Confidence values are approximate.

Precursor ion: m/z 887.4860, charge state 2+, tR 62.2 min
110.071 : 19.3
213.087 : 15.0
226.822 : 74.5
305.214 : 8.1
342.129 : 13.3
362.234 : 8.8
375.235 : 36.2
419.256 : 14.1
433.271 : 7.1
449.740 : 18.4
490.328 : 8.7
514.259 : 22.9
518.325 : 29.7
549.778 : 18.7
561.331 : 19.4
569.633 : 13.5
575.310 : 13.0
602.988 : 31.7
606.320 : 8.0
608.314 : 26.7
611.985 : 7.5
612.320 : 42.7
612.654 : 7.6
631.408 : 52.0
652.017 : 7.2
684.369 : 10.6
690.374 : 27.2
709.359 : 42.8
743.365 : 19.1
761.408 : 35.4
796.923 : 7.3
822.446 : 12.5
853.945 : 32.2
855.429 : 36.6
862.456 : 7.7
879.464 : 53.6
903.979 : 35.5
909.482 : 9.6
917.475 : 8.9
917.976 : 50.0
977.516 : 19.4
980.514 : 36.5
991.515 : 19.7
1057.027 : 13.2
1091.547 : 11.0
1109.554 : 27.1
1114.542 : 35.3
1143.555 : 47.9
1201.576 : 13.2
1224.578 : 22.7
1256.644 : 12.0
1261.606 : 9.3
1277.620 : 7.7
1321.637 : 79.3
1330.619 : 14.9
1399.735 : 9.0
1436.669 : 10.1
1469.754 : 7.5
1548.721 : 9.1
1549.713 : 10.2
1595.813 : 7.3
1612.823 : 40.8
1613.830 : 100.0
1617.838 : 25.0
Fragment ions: tag ion = 305.21; b1 = 362.23; y3 = 375.24; b2 = 419.26; a3 = 490.33; b3 = 518.33; b4 = 631.41; y10 = 1143.56; y11 = 1256.64; b11 = 1399.74
Likeliest peptide: [+304.2071]-GGVLPGEQEIDTVR
Conf.: 0.90
Mods: a TMTpro tag on the N-terminus
Calculated monoisotopic mass: 1772.9593 Da
Precursor error: -1.1 ppm
Explained intensity: 15%
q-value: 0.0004
Stretches of unproven order: P5-D11, T12-R14
Apparently also in the isolation window: [+304.2071]-GAQEAHEAIRPAGNQFMDPDETGLTGTQFR (4+), giving b2 = 433.27; b3 = 561.33; y5 = 608.31; b4 = 690.37; y6 = 709.36; b5 = 761.41; y7 = 822.45; y8 = 879.46; y9 = 980.51; y10 = 1109.55; y11 = 1224.58; y12 = 1321.64; y13 = 1436.67

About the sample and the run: Proteolysis: trypsin. Instrument used: Orbitrap Fusion Lumos.